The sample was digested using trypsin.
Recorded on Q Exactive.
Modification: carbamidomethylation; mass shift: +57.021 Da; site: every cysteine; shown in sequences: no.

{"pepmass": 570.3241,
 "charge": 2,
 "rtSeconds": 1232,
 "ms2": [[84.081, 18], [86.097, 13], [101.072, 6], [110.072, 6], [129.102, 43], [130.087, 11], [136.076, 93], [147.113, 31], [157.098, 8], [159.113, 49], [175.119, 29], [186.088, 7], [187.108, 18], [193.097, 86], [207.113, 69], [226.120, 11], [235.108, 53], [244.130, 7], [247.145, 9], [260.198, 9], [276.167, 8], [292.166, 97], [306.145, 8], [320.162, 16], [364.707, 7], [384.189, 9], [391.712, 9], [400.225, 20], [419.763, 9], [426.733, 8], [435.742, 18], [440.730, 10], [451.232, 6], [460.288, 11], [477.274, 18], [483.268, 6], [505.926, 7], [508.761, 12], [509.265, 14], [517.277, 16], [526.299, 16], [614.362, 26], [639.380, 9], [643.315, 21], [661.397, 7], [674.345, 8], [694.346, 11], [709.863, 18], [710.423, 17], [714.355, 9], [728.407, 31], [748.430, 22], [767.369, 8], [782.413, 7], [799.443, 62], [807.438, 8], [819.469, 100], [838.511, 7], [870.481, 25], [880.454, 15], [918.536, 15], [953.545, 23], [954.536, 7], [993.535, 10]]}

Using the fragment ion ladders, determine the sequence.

The precursor ion (m/z 570.3241, charge 2+) has a neutral mass of 1138.634 Da.

y series, reading in from the C-terminus, initial value water plus a proton (19.018):
y1 147.113: +128.095 = K
y2 260.198: +113.085 = L/I
y? 639.380: +379.182 = unidentified residues
y? 710.423: +71.043 = A
y? 838.511: +128.088 = K
y? 953.545: +115.034 = D
Gap between the last y ion and the whole peptide (MH+): 186.10 = a gap (could be W, or S + V, in either order)

The b ions, taken from the N-terminus, build up from a proton (1.007):
b2 187.108: +186.101 = a gap (could be S + V, in either order)
b? 767.369: +580.261 = unidentified residues
b? 880.454: +113.085 = L/I
b? 993.535: +113.081 = L/I
Delta (MH+ - H2O - last b): 128.10 = K

Joining the ladders at b 767.369 and y 639.380: 266.10 = a gap (could be E + H, in either order)

Together the steps give [186.101]DKA[266.10]LLK, with each open stretch written as its mass. L = Leu or Ile.

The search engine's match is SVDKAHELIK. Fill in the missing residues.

186.101 = SV (calculated 186.100)
266.10 = HE (calculated 266.102)
Its calculated mass is 1138.635 Da, and the precursor gives 1138.634.

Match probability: 99%
Annotated peaks: 84.081 [Imm-K-17], 86.097 [Imm-L/I], 110.072 [Imm-H], 129.102 [y1-18], 130.087 [y1-17], 147.113 [y1], 159.113 [a2], 187.108 [b2], 260.198 [y2], 384.189 [b7^2+], 419.763 [y7^2+], 440.730 [b8^2+], 477.274 [y8^2+], 639.380 [y5], 710.423 [y6], 767.369 [b7], 838.511 [y7], 880.454 [b8], 953.545 [y8], 993.535 [b9]